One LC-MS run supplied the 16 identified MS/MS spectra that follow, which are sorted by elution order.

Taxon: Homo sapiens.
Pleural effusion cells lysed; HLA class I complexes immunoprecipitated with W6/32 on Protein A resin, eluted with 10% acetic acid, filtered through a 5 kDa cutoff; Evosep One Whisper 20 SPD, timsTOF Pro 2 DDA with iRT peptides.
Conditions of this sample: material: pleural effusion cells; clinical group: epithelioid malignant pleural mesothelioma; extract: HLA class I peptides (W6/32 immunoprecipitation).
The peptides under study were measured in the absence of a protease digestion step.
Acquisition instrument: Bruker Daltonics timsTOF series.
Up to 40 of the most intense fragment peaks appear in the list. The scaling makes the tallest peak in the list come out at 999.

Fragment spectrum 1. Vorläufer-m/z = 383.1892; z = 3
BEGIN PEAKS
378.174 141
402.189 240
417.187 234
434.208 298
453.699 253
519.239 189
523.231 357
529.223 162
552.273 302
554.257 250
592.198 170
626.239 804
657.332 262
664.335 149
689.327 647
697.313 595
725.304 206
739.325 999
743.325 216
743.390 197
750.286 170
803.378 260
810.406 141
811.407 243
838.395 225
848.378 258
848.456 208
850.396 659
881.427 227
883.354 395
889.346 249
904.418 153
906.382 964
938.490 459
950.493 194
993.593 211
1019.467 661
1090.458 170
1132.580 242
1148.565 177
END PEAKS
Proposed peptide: KICNHRDVY (99%)
Cleavages seen: 6 of 8; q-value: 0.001; Measured neutral mass: 1146.546 Da; Order not shown by the fragments: R6-D7, V8-Y9
Labelled peaks: 906.38 = y(7) | 1019.47 = y(8) | 850.40 = b(7)-NH3 | 689.33 = y(5) | 523.23 = int NHRD | 552.27 = y(4) | 434.21 = b(7)²⁺ | 803.38 = y(6) | 453.70 = y(7)²⁺ | 889.35 = y(7)-NH3 | 402.19 = y(6)²⁺ | 378.17 = y(3)-H2O

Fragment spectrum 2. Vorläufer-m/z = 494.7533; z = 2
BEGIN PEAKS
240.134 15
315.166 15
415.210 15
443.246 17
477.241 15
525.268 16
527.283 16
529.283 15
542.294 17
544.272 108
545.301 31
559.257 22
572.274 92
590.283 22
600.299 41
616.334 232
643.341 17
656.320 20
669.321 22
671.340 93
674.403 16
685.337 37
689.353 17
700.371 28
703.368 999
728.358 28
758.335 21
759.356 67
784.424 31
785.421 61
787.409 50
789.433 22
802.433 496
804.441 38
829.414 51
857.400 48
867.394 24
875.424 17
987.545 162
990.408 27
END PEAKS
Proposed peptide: GEVSARQEL (90%)
Cleavages seen: 7 of 8; Measured neutral mass: 987.492 Da; Order not shown by the fragments: G1-E2
Labelled peaks: 703.37 = y(6) | 802.43 = y(7) | 616.33 = y(5) | 829.41 = a(8) | 857.40 = b(8) | 600.30 = b(6) | 784.42 = y(7)-H2O | 545.30 = y(4) | 728.36 = b(7) | 700.37 = a(7) | 527.28 = y(4)-H2O

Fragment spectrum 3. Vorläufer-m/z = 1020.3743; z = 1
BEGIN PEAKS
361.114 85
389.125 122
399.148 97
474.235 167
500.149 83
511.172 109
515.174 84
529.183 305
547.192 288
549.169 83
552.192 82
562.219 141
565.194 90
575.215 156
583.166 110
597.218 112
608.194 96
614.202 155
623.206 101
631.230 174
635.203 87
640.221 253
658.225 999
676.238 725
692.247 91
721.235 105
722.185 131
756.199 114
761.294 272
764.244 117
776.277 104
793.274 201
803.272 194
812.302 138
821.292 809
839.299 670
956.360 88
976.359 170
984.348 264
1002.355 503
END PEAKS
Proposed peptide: GSDEGTEYY (99%)
Cleavages seen: 6 of 8; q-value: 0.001; Measured neutral mass: 1019.367 Da; Order not shown by the fragments: G1-D3
Labelled peaks: 658.23 = b(7)-H2O | 821.29 = b(8)-H2O | 676.24 = b(7) | 839.30 = b(8) | 1002.36 = parent-H2O | 529.18 = b(6)-H2O | 547.19 = b(6) | 761.29 = y(6) | 575.22 = y(4) | 389.13 = b(4)

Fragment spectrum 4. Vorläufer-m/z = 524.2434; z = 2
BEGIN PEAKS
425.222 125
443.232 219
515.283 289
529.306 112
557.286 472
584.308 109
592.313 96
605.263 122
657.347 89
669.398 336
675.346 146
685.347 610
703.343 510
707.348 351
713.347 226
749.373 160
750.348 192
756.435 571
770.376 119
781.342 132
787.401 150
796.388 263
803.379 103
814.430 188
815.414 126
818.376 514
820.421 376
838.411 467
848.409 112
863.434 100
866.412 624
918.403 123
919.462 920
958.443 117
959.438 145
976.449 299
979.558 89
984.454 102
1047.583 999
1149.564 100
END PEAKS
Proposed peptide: AGTGRPYYY (99%)
Cleavages seen: 5 of 8; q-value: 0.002; Measured neutral mass: 1046.472 Da; Order not shown by the fragments: G2-T3, G4-R5, P6-Y7
Labelled peaks: 866.41 = b(8) | 685.35 = b(7)-H2O | 818.38 = y(6) | 703.34 = b(7) | 838.41 = a(8) | 976.45 = y(8) | 443.23 = b(5) | 675.35 = a(7) | 959.44 = y(8)-NH3 | 425.22 = b(5)-H2O | 605.26 = y(4) | 958.44 = y(8)-H2O | 848.41 = b(8)-H2O

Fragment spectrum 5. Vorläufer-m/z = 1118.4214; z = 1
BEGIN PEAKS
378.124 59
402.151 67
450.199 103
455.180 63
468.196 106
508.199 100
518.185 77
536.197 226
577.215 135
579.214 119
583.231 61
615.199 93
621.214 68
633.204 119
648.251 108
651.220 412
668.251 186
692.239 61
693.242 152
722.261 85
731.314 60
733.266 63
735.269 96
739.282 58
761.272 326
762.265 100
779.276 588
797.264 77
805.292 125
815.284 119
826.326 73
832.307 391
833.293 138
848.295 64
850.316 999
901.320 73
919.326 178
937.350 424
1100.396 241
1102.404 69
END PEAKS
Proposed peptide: ASDDFDQASY (99%)
Cleavages seen: 5 of 9; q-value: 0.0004; Measured neutral mass: 1117.414 Da; Order not shown by the fragments: A1-F5
Labelled peaks: 850.32 = b(8) | 779.28 = b(7) | 937.35 = b(9) | 651.22 = b(6) | 832.31 = b(8)-H2O | 761.27 = b(7)-H2O | 1100.40 = parent-H2O | 536.20 = b(5) | 919.33 = b(9)-H2O | 833.29 = b(8)-NH3 | 633.20 = b(6)-H2O | 450.20 = y(4)-H2O | 508.20 = a(5) | 762.27 = b(7)-H2O isotope | 518.19 = b(5)-H2O | 583.23 = y(5) | 378.12 = int DDF

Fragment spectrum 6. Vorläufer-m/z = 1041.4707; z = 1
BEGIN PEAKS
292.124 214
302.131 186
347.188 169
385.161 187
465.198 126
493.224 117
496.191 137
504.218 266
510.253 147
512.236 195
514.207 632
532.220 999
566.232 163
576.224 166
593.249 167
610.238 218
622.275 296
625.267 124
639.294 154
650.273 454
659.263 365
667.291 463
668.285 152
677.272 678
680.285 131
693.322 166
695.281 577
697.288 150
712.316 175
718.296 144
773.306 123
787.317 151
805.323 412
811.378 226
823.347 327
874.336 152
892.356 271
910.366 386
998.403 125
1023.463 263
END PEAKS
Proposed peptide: TETAEYQSL (98%)
Cleavages seen: 6 of 8; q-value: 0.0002; Measured neutral mass: 1040.463 Da; Order not shown by the fragments: T1-E2, T3-A4
Labelled peaks: 532.22 = b(5) | 677.27 = b(6)-H2O | 514.21 = b(5)-H2O | 695.28 = b(6) | 667.29 = a(6) | 805.32 = b(7)-H2O | 910.37 = b(8) | 823.35 = b(7) | 622.28 = y(5)-NH3 | 892.36 = b(8)-H2O | 504.22 = a(5) | 1023.46 = parent-H2O | 811.38 = y(7) | 292.12 = int YQ | 302.13 = int ETA | 347.19 = y(3) | 639.29 = y(5) | 668.29 = a(6) isotope | 510.25 = y(4) | 465.20 = int TAEY | 493.22 = y(4)-NH3

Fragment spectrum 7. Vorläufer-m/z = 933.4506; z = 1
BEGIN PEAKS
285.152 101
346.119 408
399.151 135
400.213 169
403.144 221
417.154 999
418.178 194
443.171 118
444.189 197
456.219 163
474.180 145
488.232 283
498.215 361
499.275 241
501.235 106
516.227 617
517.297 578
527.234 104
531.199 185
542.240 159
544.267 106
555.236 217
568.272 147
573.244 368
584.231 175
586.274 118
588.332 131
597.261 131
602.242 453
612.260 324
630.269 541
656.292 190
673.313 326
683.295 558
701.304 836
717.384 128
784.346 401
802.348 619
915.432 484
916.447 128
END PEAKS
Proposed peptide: SEEAVGGATL (99%)
Cleavages seen: 8 of 9; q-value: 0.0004; Measured neutral mass: 932.443 Da; Order not shown by the fragments: S1-E2
Labelled peaks: 417.15 = b(4) | 701.30 = b(8) | 802.35 = b(9) | 516.23 = b(5) | 517.30 = y(6) | 683.30 = b(8)-H2O | 630.27 = b(7) | 915.43 = parent-H2O | 346.12 = b(3) | 784.35 = b(9)-H2O | 573.24 = b(6) | 498.22 = b(5)-H2O | 673.31 = a(8) | 612.26 = b(7)-H2O | 488.23 = a(5) | 499.28 = y(6)-H2O | 555.24 = b(6)-H2O | 400.21 = y(5)-H2O | 588.33 = y(7) | 916.45 = parent-NH3 | 717.38 = y(8) | 285.15 = int AVGG

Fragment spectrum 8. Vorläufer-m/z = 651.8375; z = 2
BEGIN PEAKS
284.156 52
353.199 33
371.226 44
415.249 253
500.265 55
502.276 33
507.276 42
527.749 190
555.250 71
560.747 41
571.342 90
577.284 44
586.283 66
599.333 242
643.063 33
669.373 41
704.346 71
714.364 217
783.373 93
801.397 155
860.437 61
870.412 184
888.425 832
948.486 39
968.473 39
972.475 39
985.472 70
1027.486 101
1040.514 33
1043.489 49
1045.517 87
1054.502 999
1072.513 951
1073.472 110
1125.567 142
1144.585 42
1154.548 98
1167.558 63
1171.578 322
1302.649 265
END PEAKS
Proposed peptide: KEIEVDSSPSVL (99%)
Cleavages seen: 10 of 11; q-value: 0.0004; Measured neutral mass: 1301.660 Da; Order not shown by the fragments: K1-E2
Labelled peaks: 1054.50 = b(10)-H2O | 1072.51 = b(10) | 888.43 = b(8) | 1171.58 = b(11) | 1302.65 = parent | 415.25 = y(4) | 599.33 = b(5) | 714.36 = b(6) | 527.75 = b(10)-H2O²⁺ | 870.41 = b(8)-H2O | 801.40 = b(7) | 1154.55 = b(11)-NH3 | 783.37 = b(7)-H2O | 571.34 = a(5) | 1045.52 = y(10) | 704.35 = y(7) | 985.47 = b(9) | 586.28 = b(11)²⁺ | 860.44 = a(8) | 500.27 = b(4) | 284.16 = int PSV | 577.28 = b(11)-H2O²⁺ | 371.23 = b(3) | 968.47 = b(9)-NH3 | 502.28 = y(5)

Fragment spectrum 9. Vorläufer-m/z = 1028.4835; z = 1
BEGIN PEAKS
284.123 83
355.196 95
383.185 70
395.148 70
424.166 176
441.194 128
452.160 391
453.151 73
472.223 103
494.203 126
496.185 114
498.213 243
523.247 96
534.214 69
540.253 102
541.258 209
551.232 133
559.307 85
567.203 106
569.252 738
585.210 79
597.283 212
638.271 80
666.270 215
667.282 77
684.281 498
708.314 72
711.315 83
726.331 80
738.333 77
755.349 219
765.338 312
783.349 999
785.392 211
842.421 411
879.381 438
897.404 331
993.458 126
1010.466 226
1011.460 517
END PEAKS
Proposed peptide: GEGPEVDVNL (99%)
Cleavages seen: 5 of 9; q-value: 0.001; Measured neutral mass: 1027.476 Da; Order not shown by the fragments: G1-E2, G3-E5, N9-L10
Labelled peaks: 783.35 = b(8) | 569.25 = b(6) | 1011.46 = parent-NH3 | 684.28 = b(7) | 879.38 = b(9)-H2O | 842.42 = y(8) | 765.34 = b(8)-H2O | 1010.47 = parent-H2O | 755.35 = a(8) | 666.27 = b(7)-H2O | 541.26 = a(6) | 441.19 = int PEVD | 559.31 = y(5) | 284.12 = int EGP | 667.28 = b(7)-H2O isotope | 383.19 = int GPEV

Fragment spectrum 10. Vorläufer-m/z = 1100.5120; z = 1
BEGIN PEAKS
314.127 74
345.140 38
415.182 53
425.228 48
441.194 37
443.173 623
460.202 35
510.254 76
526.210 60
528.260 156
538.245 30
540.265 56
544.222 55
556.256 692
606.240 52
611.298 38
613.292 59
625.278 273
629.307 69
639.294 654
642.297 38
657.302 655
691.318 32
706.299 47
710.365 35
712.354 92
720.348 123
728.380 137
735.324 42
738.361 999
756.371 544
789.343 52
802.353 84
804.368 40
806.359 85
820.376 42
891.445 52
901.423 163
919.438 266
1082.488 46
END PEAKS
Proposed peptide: PTDEITVYY (99%)
Cleavages seen: 5 of 8; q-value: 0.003; Measured neutral mass: 1099.505 Da; Order not shown by the fragments: P1-E4
Labelled peaks: 738.36 = b(7)-H2O | 556.26 = b(5) | 657.30 = b(6) | 639.29 = b(6)-H2O | 443.17 = b(4) | 756.37 = b(7) | 919.44 = b(8) | 901.42 = b(8)-H2O | 528.26 = a(5) | 728.38 = a(7) | 629.31 = a(6) | 415.18 = a(4) | 891.45 = a(8) | 1082.49 = parent-H2O | 345.14 = y(2) | 538.25 = b(5)-H2O

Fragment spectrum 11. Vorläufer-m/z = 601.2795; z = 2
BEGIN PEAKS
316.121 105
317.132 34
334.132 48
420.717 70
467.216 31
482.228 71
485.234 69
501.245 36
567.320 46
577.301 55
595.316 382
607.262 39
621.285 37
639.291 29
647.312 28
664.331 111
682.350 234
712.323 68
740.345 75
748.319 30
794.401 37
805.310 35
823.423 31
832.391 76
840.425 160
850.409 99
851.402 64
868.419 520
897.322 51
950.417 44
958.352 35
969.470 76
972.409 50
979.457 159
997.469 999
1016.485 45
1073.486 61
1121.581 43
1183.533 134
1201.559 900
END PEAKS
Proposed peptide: KTDHLSWEW (99%)
Cleavages seen: 7 of 8; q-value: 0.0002; Measured neutral mass: 1200.544 Da; Order not shown by the fragments: D3-H4
Labelled peaks: 997.47 = b(8) | 1201.56 = parent | 868.42 = b(7) | 595.32 = b(5) | 682.35 = b(6) | 840.43 = a(7) | 979.46 = b(8)-H2O | 664.33 = b(6)-H2O | 316.12 = y(2)-H2O | 850.41 = b(7)-H2O | 969.47 = a(8) | 482.23 = b(4) | 851.40 = b(7)-NH3 | 1073.49 = y(8) | 577.30 = b(5)-H2O | 972.41 = y(7) | 334.13 = y(2) | 567.32 = a(5) | 607.26 = y(4) | 467.22 = int TDHL

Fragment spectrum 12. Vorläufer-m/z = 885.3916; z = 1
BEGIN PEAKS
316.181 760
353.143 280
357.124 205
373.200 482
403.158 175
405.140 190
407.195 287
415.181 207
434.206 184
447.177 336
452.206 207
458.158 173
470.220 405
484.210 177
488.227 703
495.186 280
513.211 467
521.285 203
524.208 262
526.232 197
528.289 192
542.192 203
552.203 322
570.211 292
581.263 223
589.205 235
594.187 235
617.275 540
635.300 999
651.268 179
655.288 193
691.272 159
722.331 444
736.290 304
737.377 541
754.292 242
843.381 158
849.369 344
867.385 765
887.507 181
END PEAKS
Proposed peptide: YSFDGPSL (99%)
Cleavages seen: 6 of 7; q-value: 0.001; Measured neutral mass: 884.384 Da; Order not shown by the fragments: P6-S7
Labelled peaks: 635.30 = y(6) | 867.39 = parent-H2O | 316.18 = y(3) | 488.23 = y(5) | 617.28 = y(6)-H2O | 373.20 = y(4) | 722.33 = y(7) | 470.22 = y(5)-H2O | 552.20 = b(5)-H2O | 736.29 = b(7)-H2O | 570.21 = b(5) | 495.19 = b(4)-H2O | 754.29 = b(7)

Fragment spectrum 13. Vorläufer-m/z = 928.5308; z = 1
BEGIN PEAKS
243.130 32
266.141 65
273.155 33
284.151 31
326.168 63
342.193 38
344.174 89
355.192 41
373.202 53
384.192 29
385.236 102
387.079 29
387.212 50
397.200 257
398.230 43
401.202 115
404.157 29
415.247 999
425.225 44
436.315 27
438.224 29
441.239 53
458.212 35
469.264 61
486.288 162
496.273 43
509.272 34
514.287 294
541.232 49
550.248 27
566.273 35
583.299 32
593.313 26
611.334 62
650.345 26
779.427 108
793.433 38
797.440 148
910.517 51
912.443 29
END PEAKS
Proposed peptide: IETAVPSVL (99%)
Cleavages seen: 5 of 8; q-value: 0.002; Measured neutral mass: 927.524 Da; Order not shown by the fragments: I1-E2, A4-V5, S7-V8
Labelled peaks: 415.25 = y(4) | 514.29 = b(5) | 397.20 = b(4)-H2O | 486.29 = a(5) | 797.44 = b(8) | 401.20 = int ETAV | 779.43 = b(8)-H2O | 344.17 = b(3) | 611.33 = b(6) | 910.52 = parent-H2O | 496.27 = b(5)-H2O | 355.19 = int AVPS | 243.13 = b(2) | 593.31 = b(6)-H2O

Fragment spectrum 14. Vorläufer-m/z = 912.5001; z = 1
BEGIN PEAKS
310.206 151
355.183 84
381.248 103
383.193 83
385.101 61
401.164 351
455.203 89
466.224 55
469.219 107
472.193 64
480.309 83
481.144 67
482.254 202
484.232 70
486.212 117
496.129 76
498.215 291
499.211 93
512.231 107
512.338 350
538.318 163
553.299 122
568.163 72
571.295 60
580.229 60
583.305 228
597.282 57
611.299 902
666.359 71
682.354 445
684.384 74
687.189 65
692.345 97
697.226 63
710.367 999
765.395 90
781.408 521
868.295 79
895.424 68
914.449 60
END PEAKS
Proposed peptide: VEGDPIVAL (99%)
Cleavages seen: 6 of 8; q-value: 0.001; Measured neutral mass: 911.493 Da; Order not shown by the fragments: V1-E2, G3-D4
Labelled peaks: 710.37 = b(7) | 611.30 = b(6) | 781.41 = b(8) | 401.16 = b(4) | 512.34 = y(5) | 498.22 = b(5) | 583.31 = a(6) | 310.21 = int PIV | 381.25 = int PIVA | 499.21 = b(5) isotope | 383.19 = int GDPI | 684.38 = y(7)

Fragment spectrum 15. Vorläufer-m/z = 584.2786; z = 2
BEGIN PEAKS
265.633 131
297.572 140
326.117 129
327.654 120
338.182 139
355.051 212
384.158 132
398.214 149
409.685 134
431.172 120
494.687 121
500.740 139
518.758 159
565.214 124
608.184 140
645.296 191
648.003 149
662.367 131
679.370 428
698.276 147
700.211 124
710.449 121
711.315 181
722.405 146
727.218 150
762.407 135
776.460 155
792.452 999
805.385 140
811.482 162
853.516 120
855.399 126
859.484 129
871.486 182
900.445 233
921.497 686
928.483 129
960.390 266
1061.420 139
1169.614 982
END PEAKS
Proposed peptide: DMELEVLRY (90%)
Cleavages seen: 4 of 8; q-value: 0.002; Measured neutral mass: 1166.543 Da; Order not shown by the fragments: D1-M2, E5-L7, R8-Y9
Labelled peaks: 792.45 = y(6) | 921.50 = y(7) | 679.37 = y(5) | 338.18 = y(2) | 662.37 = y(5)-NH3

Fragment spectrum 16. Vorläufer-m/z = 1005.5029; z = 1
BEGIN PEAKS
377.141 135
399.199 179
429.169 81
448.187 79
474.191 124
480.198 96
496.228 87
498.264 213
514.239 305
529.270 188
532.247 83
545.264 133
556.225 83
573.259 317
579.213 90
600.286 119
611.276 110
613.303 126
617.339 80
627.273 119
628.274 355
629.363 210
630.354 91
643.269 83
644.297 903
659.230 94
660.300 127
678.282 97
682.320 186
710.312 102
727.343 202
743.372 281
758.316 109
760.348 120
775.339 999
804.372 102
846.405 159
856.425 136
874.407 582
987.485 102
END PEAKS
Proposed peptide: FNDPVAMVL (99%)
Cleavages seen: 6 of 8; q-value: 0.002; Measured neutral mass: 1004.496 Da; Order not shown by the fragments: F1-D3
Labelled peaks: 775.34 = b(7) | 644.30 = b(6) | 874.41 = b(8) | 573.26 = b(5) | 498.26 = int PVAMV | 629.36 = y(6) | 399.20 = int PVAM | 846.41 = a(8) | 377.14 = b(3) | 545.26 = a(5) | 474.19 = b(4) | 627.27 = b(6)-NH3 | 758.32 = b(7)-NH3 | 987.49 = parent-H2O | 556.23 = b(5)-NH3